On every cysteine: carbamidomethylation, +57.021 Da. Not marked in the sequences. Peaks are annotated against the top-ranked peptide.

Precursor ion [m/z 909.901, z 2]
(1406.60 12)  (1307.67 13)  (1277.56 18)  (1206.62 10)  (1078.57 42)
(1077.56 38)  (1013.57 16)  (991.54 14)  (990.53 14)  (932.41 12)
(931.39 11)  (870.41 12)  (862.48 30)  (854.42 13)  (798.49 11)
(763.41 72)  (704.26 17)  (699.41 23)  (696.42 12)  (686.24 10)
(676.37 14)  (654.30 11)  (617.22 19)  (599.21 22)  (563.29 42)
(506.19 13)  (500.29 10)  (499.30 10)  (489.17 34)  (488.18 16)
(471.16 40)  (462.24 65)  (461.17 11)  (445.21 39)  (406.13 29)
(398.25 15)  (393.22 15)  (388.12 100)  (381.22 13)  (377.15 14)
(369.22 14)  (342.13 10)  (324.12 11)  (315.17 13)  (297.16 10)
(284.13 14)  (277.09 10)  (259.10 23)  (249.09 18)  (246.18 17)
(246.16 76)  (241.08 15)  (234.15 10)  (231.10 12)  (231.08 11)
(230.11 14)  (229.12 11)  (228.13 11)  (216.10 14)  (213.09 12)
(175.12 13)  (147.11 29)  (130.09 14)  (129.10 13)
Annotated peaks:
147.11: y_1
246.18: y_2
870.41: y_7
259.10: b_2
406.13: b_3
129.10: y_1-H2O
130.09: y_1-NH3
241.08: b_2-H2O
342.13: b_3-CH4SO
388.12: b_3-H2O
489.17: b_4-H2O
617.22: b_5-H2O
704.26: b_6-H2O
931.39: b_8-H2O
297.16: internal SQV-H2O
315.17: internal SQV
377.15: internal M(ox)TQ
506.19: internal EM(ox)TQ
Candidates, best first:
1. EEM(ox)TQSQVSITCM(diox)VK | 0.35
Neutral mass: 1817.787 Da

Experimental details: The biological source of the sample is Homo sapiens. The proteins underwent trypsin digestion. Note that the data were acquired on Q Exactive with HCD fragmentation.